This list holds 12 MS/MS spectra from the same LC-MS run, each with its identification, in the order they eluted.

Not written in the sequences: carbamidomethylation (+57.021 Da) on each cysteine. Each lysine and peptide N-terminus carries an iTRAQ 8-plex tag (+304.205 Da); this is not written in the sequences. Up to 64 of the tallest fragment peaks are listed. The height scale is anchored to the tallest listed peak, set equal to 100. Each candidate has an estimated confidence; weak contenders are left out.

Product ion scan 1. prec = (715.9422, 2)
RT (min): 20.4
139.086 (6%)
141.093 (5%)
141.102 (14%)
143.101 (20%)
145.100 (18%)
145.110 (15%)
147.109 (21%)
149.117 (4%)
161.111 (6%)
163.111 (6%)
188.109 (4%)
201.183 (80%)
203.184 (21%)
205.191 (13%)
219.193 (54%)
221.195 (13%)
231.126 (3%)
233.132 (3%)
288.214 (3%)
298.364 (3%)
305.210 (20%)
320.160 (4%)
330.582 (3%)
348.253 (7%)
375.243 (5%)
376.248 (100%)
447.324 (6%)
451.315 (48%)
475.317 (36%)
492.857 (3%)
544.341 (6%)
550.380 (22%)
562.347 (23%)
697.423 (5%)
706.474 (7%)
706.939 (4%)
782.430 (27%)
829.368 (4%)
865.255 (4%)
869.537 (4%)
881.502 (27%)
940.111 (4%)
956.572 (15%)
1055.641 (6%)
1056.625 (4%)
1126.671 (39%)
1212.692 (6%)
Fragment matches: 451.315 is y1, 550.380 is y2, 706.474 is y4, 869.537 is y5, 956.572 is y6, 1055.641 is y7, 376.248 is b1, 475.317 is b2, 562.347 is b3, 782.430 is b5, 881.502 is b6, 544.341 is b3-H2O, 348.253 is a1, 447.324 is a2, 706.939 is precursor-H2O++, 320.160 is internal YGV, 305.210 is cleaved tag
Putative peptide: AVSYGVVK (99%)
Modified residues: only the fixed ones
Intensity explained: 48%
Cleavages seen: 7 of 7
Precursor neutral mass: 1429.870 Da
Residues the ladder does not order: none

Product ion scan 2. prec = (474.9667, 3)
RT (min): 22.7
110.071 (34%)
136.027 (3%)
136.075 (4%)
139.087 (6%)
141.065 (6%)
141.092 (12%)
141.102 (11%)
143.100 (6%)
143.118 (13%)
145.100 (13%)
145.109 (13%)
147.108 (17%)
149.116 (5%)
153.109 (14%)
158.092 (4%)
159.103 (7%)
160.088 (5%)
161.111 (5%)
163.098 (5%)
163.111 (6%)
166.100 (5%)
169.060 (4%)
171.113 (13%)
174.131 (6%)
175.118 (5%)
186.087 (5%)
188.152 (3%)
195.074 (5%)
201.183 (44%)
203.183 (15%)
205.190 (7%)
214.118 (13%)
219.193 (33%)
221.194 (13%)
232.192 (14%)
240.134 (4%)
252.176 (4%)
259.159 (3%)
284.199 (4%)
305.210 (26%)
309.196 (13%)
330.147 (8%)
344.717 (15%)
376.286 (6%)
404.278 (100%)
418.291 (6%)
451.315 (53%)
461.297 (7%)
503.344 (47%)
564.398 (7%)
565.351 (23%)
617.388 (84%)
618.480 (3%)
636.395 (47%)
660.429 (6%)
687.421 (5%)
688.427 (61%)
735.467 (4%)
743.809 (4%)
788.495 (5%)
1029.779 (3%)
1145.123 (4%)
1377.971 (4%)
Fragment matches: 451.315 is y1, 565.351 is y2, 636.395 is y3, 735.467 is y4, 404.278 is b1, 503.344 is b2, 617.388 is b3, 688.427 is b4, 376.286 is a1, 660.429 is a4, 143.118 is internal AV-CO, 158.092 is internal NA-CO, 171.113 is internal AV, 186.087 is internal NA, 214.118 is internal VN, 305.210 is cleaved tag
Putative peptide: VVNAVANK (99%)
Modified residues: only the fixed ones
Intensity explained: 54%
Cleavages seen: 7 of 7
Precursor neutral mass: 1421.878 Da
Residues the ladder does not order: none

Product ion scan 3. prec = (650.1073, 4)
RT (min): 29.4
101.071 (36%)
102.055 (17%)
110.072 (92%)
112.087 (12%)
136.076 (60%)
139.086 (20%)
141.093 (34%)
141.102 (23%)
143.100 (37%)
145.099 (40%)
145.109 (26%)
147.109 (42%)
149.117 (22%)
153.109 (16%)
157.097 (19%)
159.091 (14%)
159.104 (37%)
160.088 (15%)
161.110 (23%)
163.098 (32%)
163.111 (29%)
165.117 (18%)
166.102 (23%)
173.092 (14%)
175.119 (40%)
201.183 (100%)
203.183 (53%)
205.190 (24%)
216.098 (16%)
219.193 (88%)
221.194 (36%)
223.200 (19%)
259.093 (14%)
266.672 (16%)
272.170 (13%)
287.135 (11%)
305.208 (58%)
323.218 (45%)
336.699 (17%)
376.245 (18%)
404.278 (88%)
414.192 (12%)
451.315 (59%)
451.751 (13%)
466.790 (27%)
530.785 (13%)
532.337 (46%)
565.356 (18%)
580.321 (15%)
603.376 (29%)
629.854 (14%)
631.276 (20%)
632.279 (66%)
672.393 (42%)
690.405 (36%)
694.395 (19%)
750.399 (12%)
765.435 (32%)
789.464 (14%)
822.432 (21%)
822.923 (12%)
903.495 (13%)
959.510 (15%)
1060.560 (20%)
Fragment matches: 451.315 is y1, 565.356 is y2, 694.395 is y3, 765.435 is y4, 451.751 is y5++, 959.510 is y6, 1060.560 is y7, 530.785 is y7++, 580.321 is y8++, 629.854 is y9++, 404.278 is b1, 532.337 is b2, 603.376 is b3, 690.405 is b4, 789.464 is b5, 672.393 is b4-H2O, 287.135 is internal QAS, 101.071 is imm. Q, 102.055 is imm. E, 110.072 is imm. H, 136.076 is imm. Y, 305.208 is cleaved tag
Putative peptide: VQASVTANTYVVTGHAENK (99%)
Modified residues: only the fixed ones
Intensity explained: 39%
Cleavages seen: 14 of 18
Precursor neutral mass: 2596.400 Da
Residues the ladder does not order: T6-Y10

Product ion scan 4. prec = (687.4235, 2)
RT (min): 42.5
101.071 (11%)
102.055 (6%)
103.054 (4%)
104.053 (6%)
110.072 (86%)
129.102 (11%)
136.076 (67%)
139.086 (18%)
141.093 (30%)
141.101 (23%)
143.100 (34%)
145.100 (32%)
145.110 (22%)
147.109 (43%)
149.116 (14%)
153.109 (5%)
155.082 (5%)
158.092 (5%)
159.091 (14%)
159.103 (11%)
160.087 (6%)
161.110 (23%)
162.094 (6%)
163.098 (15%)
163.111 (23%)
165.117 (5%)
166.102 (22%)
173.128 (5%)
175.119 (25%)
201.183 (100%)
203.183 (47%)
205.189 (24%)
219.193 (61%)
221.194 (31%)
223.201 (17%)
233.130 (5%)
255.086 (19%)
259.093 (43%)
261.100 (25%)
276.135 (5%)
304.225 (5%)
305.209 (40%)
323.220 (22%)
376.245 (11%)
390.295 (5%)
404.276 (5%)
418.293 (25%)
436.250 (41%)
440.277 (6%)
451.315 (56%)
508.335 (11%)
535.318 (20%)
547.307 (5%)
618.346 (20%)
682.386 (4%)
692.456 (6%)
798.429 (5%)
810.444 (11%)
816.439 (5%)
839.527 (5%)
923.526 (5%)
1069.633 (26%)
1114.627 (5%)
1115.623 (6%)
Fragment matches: 451.315 is y1, 692.456 is y4, 839.527 is y5, 436.250 is b1, 535.318 is b2, 682.386 is b3, 810.444 is b5, 923.526 is b6, 104.053 is imm. M, 305.209 is cleaved tag
Putative peptide: MVFAGIK (90%)
Modified residues: only the fixed ones
Intensity explained: 15%
Cleavages seen: 5 of 6
Precursor neutral mass: 1372.832 Da
Residues the ladder does not order: A4-G5

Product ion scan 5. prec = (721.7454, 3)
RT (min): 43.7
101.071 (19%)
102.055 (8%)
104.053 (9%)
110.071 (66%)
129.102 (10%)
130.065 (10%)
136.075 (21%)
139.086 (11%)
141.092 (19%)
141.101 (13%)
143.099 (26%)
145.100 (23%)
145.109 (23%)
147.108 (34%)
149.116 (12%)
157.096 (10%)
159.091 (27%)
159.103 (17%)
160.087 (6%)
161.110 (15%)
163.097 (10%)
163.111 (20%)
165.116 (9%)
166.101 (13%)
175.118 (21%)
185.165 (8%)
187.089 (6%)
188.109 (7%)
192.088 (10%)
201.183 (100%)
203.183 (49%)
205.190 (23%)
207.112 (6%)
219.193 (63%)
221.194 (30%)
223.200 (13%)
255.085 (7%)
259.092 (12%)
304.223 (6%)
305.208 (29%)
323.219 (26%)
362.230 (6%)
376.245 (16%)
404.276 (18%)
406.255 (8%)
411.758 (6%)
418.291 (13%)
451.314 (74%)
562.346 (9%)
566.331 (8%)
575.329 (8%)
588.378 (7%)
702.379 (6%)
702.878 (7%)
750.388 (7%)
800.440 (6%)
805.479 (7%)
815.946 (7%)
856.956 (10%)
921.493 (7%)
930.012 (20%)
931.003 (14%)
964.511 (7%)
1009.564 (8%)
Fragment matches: 451.314 is y1, 800.440 is y4, 406.255 is b1, 411.758 is b4++, 575.329 is b7++, 856.956 is b12++, 805.479 is b4-NH3, 102.055 is imm. E, 305.208 is cleaved tag
Putative peptide: TFIRPTEITSFDK (90%)
Modified residues: only the fixed ones
Intensity explained: 14%
Cleavages seen: 5 of 12
Precursor neutral mass: 2162.214 Da
Residues the ladder does not order: F2-R4, P5-E7, I8-T9, S10-D12

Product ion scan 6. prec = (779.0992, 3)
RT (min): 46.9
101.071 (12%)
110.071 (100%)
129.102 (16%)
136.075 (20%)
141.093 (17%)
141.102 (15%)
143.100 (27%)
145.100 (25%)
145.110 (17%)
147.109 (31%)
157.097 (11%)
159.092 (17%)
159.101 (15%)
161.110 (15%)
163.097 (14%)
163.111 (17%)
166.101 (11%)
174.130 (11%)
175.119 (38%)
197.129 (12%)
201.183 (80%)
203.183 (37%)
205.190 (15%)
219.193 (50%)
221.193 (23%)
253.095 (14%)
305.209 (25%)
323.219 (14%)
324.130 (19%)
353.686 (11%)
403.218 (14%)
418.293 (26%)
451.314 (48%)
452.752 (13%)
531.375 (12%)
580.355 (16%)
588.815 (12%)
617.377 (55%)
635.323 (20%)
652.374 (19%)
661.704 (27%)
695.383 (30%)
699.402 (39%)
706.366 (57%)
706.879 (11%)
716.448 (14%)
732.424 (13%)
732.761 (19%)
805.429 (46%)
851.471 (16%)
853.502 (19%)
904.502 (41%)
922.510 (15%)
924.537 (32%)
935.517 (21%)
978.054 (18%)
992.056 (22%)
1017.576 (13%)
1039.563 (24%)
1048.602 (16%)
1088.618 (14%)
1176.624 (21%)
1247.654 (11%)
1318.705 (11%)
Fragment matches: 175.119 is y1, 617.377 is y5, 716.448 is y6, 853.502 is y7, 924.537 is y8, 1039.563 is y9, 1176.624 is y10, 588.815 is y10++, 1247.654 is y11, 1318.705 is y12, 635.323 is b4, 706.366 is b5, 805.429 is b6, 904.502 is b7, 1017.576 is b8, 1088.618 is b9, 324.130 is internal AHD, 110.071 is imm. H
Putative peptide: SGGEAVVLAAHDAHVPVFVR (99%)
Modified residues: only the fixed ones
Intensity explained: 36%
Cleavages seen: 13 of 19
Precursor neutral mass: 2334.276 Da
Residues the ladder does not order: S1-E4, P16-V19

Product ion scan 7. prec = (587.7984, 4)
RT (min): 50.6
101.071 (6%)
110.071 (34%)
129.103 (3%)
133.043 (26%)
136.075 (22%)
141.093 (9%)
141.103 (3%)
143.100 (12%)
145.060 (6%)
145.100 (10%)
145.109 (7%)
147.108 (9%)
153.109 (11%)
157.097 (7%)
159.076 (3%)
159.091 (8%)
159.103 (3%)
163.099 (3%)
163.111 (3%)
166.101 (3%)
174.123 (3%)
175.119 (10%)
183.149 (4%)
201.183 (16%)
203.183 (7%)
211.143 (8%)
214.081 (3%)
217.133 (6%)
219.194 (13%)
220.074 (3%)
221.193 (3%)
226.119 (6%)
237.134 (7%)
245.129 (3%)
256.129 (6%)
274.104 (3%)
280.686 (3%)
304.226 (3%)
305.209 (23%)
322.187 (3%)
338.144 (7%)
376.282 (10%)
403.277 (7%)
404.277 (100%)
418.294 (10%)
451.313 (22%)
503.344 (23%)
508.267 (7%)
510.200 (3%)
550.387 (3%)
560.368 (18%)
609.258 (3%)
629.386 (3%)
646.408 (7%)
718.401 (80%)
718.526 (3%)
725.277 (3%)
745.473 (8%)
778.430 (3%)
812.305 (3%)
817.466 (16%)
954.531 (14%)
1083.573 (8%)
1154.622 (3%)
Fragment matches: 175.119 is y1, 322.187 is y2, 508.267 is y3, 718.401 is y5, 817.466 is y6, 954.531 is y7, 1083.573 is y8, 1154.622 is y9, 404.277 is b1, 503.344 is b2, 560.368 is b3, 376.282 is a1, 129.103 is internal VG-CO, 145.060 is internal SG, 157.097 is internal VG, 159.076 is internal GT, 183.149 is internal PL-CO, 211.143 is internal PL, 237.134 is internal HV, 274.104 is internal TGD, 338.144 is internal AEH, 110.071 is imm. H, 133.043 is imm. C(cam), 159.091 is imm. W
Putative peptide: VVGCSGGTGDAEHVPLWFR (99%)
Modified residues: only the fixed ones
Intensity explained: 60%
Cleavages seen: 11 of 18
Precursor neutral mass: 2347.164 Da
Residues the ladder does not order: C4-D10, P15-L16

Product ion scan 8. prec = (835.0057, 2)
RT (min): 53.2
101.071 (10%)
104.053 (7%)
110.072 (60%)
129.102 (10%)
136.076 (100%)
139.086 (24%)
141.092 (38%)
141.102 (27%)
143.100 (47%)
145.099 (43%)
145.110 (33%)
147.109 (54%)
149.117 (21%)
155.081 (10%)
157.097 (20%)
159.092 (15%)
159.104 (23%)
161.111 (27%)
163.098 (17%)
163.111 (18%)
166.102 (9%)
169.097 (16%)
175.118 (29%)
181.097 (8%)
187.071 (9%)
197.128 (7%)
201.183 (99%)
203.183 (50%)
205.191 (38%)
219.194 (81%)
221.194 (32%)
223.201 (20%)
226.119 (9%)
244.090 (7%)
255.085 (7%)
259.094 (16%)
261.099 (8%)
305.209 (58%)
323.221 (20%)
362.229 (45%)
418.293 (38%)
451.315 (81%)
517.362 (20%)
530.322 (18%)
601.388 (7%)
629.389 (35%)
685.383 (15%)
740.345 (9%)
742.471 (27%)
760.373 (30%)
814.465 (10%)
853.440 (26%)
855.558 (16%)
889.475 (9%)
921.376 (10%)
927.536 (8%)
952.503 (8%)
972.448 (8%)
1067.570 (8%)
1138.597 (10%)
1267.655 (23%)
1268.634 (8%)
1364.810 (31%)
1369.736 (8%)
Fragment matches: 451.315 is y1, 814.465 is y4, 927.536 is y5, 362.229 is b1, 530.322 is b3, 629.389 is b4, 742.471 is b5, 855.558 is b6, 305.209 is cleaved tag
Putative peptide: GPAVLLFTDK (90%)
Modified residues: only the fixed ones
Intensity explained: 18%
Cleavages seen: 6 of 9
Precursor neutral mass: 1667.997 Da
Residues the ladder does not order: P2-A3, F7-D9

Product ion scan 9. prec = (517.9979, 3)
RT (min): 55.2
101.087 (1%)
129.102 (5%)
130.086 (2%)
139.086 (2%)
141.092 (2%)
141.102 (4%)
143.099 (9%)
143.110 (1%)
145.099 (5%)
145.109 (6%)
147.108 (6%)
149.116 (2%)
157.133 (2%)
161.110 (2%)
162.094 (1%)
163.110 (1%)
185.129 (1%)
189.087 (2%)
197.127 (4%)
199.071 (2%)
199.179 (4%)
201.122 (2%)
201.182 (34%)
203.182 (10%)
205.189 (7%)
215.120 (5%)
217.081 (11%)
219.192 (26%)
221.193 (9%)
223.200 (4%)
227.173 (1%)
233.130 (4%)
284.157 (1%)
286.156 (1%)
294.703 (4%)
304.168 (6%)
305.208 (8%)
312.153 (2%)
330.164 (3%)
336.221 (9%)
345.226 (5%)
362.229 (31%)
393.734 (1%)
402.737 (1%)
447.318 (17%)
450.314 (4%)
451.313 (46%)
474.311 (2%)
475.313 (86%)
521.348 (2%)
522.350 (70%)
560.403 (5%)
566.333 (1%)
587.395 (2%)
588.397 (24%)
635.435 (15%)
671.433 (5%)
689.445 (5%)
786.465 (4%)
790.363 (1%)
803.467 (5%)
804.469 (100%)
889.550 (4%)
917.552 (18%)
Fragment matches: 451.313 is y1, 522.350 is y2, 635.435 is y3, 362.229 is b1, 475.313 is b2, 588.397 is b3, 689.445 is b4, 804.469 is b5, 917.552 is b6, 671.433 is b4-H2O, 786.465 is b5-H2O, 447.318 is a2, 560.403 is a3, 189.087 is internal TD-CO, 199.071 is internal TD-H2O, 199.179 is internal LI-CO, 217.081 is internal TD, 227.173 is internal LI, 312.153 is internal ITD-H2O, 330.164 is internal ITD, 305.208 is cleaved tag
Putative peptide: GLITDLIAK (90%)
Modified residues: only the fixed ones
Intensity explained: 68%
Cleavages seen: 8 of 8
Precursor neutral mass: 1550.972 Da
Residues the ladder does not order: none

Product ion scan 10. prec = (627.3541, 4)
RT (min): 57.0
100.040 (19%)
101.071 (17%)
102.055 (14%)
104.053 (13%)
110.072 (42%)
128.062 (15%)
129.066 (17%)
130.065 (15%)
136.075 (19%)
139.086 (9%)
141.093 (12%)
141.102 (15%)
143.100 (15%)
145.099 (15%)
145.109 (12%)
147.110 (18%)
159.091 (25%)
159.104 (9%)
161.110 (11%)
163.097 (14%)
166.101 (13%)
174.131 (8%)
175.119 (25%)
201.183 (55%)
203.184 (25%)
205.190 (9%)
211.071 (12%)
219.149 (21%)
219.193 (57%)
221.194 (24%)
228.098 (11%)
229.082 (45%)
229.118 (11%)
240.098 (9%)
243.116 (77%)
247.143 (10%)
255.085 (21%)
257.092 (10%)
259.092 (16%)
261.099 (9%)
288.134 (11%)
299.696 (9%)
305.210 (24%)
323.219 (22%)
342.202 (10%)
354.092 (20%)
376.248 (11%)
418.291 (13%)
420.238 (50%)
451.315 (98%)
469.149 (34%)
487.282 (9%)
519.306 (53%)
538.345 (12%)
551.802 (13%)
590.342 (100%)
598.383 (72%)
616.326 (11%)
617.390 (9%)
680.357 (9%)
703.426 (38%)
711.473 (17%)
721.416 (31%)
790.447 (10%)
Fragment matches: 451.315 is y1, 598.383 is y2, 299.696 is y2++, 711.473 is y3, 420.238 is b1, 519.306 is b2, 590.342 is b3, 703.426 is b4, 101.071 is imm. Q, 102.055 is imm. E, 305.210 is cleaved tag
Putative peptide: DVALSGTATEQFGTLLFK (90%)
Modified residues: only the fixed ones
Intensity explained: 33%
Cleavages seen: 7 of 17
Precursor neutral mass: 2505.387 Da
Residues the ladder does not order: S5-L15

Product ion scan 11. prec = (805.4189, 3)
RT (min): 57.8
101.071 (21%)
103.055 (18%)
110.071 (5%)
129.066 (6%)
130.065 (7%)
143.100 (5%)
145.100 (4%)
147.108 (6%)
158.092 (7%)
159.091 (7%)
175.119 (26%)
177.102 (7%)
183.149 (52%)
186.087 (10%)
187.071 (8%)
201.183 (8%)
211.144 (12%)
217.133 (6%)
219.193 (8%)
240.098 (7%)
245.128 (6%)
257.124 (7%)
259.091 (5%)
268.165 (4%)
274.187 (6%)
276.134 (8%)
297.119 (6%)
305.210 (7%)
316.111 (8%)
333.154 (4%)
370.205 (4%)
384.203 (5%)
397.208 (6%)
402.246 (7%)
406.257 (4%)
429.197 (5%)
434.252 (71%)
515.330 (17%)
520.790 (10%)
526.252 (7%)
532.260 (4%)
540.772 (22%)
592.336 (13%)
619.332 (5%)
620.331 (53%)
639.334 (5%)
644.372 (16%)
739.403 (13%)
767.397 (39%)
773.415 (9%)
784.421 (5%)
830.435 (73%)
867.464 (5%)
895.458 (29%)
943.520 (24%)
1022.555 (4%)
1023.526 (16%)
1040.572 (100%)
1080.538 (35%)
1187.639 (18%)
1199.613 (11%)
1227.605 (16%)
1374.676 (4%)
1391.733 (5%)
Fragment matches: 175.119 is y1, 274.187 is y2, 402.246 is y3, 515.330 is y4, 644.372 is y5, 773.415 is y6, 830.435 is y7, 943.520 is y8, 1040.572 is y9, 520.790 is y9++, 1187.639 is y10, 1391.733 is y12, 434.252 is b1, 620.331 is b2, 767.397 is b3, 895.458 is b4, 1023.526 is b5, 1080.538 is b6, 1227.605 is b7, 1374.676 is b8, 158.092 is y1-NH3, 1022.555 is y9-H2O, 406.257 is a1, 592.336 is a2, 739.403 is a3, 867.464 is a4, 1199.613 is a7, 183.149 is internal PI-CO, 186.087 is internal QG, 187.071 is internal GE, 211.144 is internal PI, 217.133 is internal FP-CO, 245.128 is internal FP, 257.124 is internal QQ, 259.091 is internal EE, 268.165 is internal PIG, 276.134 is internal FQ, 316.111 is internal GEE, 333.154 is internal QGF, 397.208 is internal PIGE, 429.197 is internal IGEE, 526.252 is internal PIGEE, 639.334 is internal PIGEEL, 101.071 is imm. Q, 159.091 is imm. W, 305.210 is cleaved tag
Putative peptide: EWFQQGFFPIGEELQVR (99%)
Modified residues: only the fixed ones
Intensity explained: 86%
Cleavages seen: 16 of 16
Precursor neutral mass: 2413.235 Da
Residues the ladder does not order: none

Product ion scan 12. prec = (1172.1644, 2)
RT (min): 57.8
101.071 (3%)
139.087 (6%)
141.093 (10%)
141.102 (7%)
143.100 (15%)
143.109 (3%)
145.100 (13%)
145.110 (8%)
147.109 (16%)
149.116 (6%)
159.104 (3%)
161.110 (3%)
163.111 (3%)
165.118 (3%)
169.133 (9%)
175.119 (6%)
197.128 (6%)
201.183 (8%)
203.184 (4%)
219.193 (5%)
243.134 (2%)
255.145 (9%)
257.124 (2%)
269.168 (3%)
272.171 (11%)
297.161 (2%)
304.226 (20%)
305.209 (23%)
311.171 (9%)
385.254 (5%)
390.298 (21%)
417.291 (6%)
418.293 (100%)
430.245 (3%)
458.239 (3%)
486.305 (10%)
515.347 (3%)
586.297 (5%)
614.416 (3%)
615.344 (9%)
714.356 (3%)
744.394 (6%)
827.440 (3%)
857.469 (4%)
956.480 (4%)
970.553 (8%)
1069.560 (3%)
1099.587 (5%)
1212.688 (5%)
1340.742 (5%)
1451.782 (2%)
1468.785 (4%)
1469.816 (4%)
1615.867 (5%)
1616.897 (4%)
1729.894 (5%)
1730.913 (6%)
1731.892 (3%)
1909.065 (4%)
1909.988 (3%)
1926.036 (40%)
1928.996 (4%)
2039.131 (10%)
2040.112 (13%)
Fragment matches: 175.119 is y1, 272.171 is y2, 385.254 is y3, 486.305 is y4, 615.344 is y5, 744.394 is y6, 857.469 is y7, 970.553 is y8, 1099.587 is y9, 1212.688 is y10, 1340.742 is y11, 1468.785 is y12, 1615.867 is y13, 1729.894 is y14, 1926.036 is y16, 418.293 is b1, 515.347 is b2, 614.416 is b3, 255.145 is y2-NH3, 1451.782 is y12-NH3, 1469.816 is b10-NH3, 390.298 is a1, 169.133 is internal PV-CO, 197.128 is internal PV, 243.134 is internal LE, 257.124 is internal QQ, 311.171 is internal PVN, 458.239 is internal PVNF, 586.297 is internal PVNFQ, 714.356 is internal PVNFQQ, 101.071 is imm. Q, 305.209 is cleaved tag
Putative peptide: LPVNFQQLELIEETLPR (99%)
Modified residues: only the fixed ones
Intensity explained: 63%
Cleavages seen: 16 of 16
Precursor neutral mass: 2342.314 Da
Residues the ladder does not order: none

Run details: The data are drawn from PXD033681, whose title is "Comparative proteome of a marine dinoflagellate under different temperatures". Species sampled: Prorocentrum donghaiense. The study asks how temperature changes the proteome of the marine dinoflagellate Prorocentrum donghaiense. Cultures were acclimated semi-continuously at 19, 22, 25 and 28 °C, and two biological replicates per temperature were combined in one iTRAQ 8-plex set that was fractionated before LC-MS/MS. Conditions of this sample: material: cells; medium: K medium in filtered seawater (30 psu); itraq mix: 19, 22, 25 and 28 °C, two biological replicates each. For digestion, trypsin was used. Instrument used: Q Exactive. Fragmentation used: HCD.